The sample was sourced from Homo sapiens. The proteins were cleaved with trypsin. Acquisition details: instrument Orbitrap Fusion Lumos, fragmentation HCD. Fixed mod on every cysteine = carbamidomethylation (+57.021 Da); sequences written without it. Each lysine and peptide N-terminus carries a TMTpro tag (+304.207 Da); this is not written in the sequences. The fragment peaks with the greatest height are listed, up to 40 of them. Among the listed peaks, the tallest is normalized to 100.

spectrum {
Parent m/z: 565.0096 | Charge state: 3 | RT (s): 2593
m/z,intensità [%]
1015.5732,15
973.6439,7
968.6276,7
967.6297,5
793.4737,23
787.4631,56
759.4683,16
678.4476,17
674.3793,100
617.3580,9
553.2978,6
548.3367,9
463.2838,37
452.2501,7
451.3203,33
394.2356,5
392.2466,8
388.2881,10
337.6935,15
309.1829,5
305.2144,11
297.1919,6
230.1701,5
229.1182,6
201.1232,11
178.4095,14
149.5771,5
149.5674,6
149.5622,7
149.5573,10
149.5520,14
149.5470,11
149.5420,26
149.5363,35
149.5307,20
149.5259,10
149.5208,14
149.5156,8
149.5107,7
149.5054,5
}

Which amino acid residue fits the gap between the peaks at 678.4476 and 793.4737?
Measured gap 115.0261 versus residue mass 115.0269: a match to aspartate (D).

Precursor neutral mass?
Neutral mass = 3 × (m/z − 1.00728) = 1692.007 Da.

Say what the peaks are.
201.1232 int LD-CO | 229.1182 int LD | 305.2144 whole tag | 392.2466 b1 | 451.3203 y1 | 463.2838 b2 | 548.3367 y2-NH3 | 553.2978 int PGGILD | 617.3580 b4 | 674.3793 b5 | 678.4476 y3 | 759.4683 a6 | 787.4631 b6 | 793.4737 y4 | 1015.5732 b8

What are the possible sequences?
SAPGGILDLNK
Conf.: 0.99

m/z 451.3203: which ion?
The ion at m/z 451.3203 is y1, corresponding to the last residue (K), charge 1+.

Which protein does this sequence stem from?
Transcription factor E2F6 (E2F6, O75461), residues 81 to 91.